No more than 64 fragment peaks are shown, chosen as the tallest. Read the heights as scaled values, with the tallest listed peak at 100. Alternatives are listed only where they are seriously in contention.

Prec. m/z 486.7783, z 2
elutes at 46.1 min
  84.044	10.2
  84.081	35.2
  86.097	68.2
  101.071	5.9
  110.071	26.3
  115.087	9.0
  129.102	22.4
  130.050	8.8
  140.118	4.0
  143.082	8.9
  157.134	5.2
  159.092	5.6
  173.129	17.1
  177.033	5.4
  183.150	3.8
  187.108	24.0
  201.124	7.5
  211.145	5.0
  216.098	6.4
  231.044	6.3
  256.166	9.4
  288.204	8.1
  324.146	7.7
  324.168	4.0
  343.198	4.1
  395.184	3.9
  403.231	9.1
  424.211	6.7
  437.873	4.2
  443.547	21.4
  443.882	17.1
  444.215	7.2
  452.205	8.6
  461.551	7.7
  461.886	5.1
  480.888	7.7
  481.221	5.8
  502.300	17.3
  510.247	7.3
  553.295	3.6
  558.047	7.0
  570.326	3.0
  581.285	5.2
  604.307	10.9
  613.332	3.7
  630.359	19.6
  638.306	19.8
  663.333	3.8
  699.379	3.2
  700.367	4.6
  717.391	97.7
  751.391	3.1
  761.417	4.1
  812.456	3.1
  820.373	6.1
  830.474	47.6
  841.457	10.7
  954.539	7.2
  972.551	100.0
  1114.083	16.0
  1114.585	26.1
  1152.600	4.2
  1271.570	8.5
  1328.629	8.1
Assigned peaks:
mz,ion
972.551,precursor
717.391,y6
86.097,imm(L/I)
830.474,y7
630.359,y5
502.300,y4
841.457,b8
84.044,imm(Q-NH3)
256.166,b3
403.231,y3
115.087,a2
143.082,b2
288.204,y2
101.071,imm(Q)
700.367,y6-NH3
343.198,b4
613.332,y5-NH3
553.295,b6-NH3
699.379,y6-H2O
570.326,b6
Assignment: AAISQVDRL
Probability correct: 0.99
Runners-up: none
Modifications: none; Calculated monoisotopic mass: 971.5400 Da; Share of listed intensity explained: 51%; Bond coverage: 7 of 8; From protein: Clathrin light chain A (CLTA, P09496); Residues: 95-103; Order not shown by the fragments: none

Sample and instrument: Organism(s): Homo sapiens. The sample: run type: fraction series; strain: SK-N-MC expressing HLA-A*02:01; material: cells; health: Ewing sarcoma; treatment: untreated; extract: HLA class I peptides (bb7.2 immunoprecipitation); fraction: 7. Proteolytic digestion was not part of the sample preparation. The experiment used Orbitrap Fusion as its mass spectrometer.